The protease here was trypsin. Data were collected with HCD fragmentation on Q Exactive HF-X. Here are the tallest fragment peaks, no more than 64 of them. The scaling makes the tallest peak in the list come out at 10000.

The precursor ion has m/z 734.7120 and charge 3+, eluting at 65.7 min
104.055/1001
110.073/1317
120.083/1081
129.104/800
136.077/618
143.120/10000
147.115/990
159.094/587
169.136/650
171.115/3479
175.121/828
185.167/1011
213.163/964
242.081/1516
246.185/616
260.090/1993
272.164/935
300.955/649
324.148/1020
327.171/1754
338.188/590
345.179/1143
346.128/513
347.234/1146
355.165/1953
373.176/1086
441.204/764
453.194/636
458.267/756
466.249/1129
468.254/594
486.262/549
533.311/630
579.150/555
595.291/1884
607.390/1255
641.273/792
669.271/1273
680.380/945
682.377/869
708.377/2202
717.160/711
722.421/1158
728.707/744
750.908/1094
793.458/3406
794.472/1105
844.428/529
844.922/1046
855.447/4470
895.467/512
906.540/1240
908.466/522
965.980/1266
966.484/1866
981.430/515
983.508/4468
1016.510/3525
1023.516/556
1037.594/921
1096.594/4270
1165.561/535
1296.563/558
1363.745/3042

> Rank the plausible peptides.
GLTDEWHPTQMIADFLTVK
Confidence: 99%

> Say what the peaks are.
104.055 -> immonium M, 110.073 -> immonium H, 120.083 -> immonium F, 129.104 -> y1-H2O, 143.120 -> a2, 147.115 -> y1, 159.094 -> immonium W, 171.115 -> b2, 246.185 -> y2, 272.164 -> b3, 324.148 -> int WH, 327.171 -> int PTQ, 346.128 -> int TDE, 347.234 -> y3, 453.194 -> int EWH, 607.390 -> y5, 682.377 -> y12++, 722.421 -> y6, 728.707 -> precursor-H2O+++, 750.908 -> y13++, 793.458 -> y7, 906.540 -> y8, 908.466 -> y15++, 965.980 -> y16++, 966.484 -> y16++ M+1, 1016.510 -> y17++, 1037.594 -> y9, 1363.745 -> y12

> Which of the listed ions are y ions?
y1, y2, y3, y5, y6, y7, y8, y9, y12, y13, y15, y16 and y17.

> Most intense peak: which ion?
The ion a2 accounts for m/z 143.120: the first 2 residues (GL), charge 1+, minus CO.

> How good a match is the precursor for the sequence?
The deviation from the calculated m/z of 734.7015 is +14.3 ppm.

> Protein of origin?
Ornithine carbamoyltransferase (argF, A0AAW8R9Z6, Carnobacterium divergens), residues 130 to 148 (other genes whose proteins hold it: 1).